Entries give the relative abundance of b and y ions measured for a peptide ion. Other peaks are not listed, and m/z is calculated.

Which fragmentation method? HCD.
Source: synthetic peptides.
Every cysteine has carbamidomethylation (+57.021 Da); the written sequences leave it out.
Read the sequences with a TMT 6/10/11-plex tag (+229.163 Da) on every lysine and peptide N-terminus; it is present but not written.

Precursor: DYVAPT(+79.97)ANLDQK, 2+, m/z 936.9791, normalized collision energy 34
678.366,1000 "b4"
607.329,790 "b3"
504.334,760 "y2"
508.260,640 "b2"
345.197,460 "b1"
376.276,290 "y1"
917.525,210 "y6"
619.361,160 "y3"
846.488,100 "y5"
732.445,90 "y4"
775.419,50 "b5"
1195.592,30 "y8"

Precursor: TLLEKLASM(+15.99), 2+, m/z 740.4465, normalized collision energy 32
614.407,1000 "b7^2"
657.924,690 "b8^2"
578.889,480 "b6^2"
686.429,420 "b4"
522.347,230 "b5^2"
331.218,180 "b1"
444.302,180 "b2"
557.386,180 "b3"
1149.675,110 "y8"
923.507,100 "y6"
794.464,90 "y5"
1036.591,90 "y7"
253.085,40 "y2"
1156.771,40 "b6"
1227.808,40 "b7"
166.053,30 "y1"
1043.687,30 "b5"
1314.840,20 "b8"
437.206,10 "y4"

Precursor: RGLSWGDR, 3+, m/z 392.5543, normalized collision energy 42
175.119,1000 "y1"
347.167,550 "y3"
533.247,210 "y4"
193.639,170 "b1^2"
620.279,170 "y5"
222.150,90 "b2^2"
322.208,90 "b4^2"
790.384,70 "y7"
290.146,50 "y2"
501.272,50 "b7^2"
443.758,40 "b6^2"
415.248,30 "b5^2"
386.271,20 "b1"
443.293,20 "b2"
556.377,20 "b3"
643.409,20 "b4"
733.363,20 "y6"
278.692,10 "b3^2"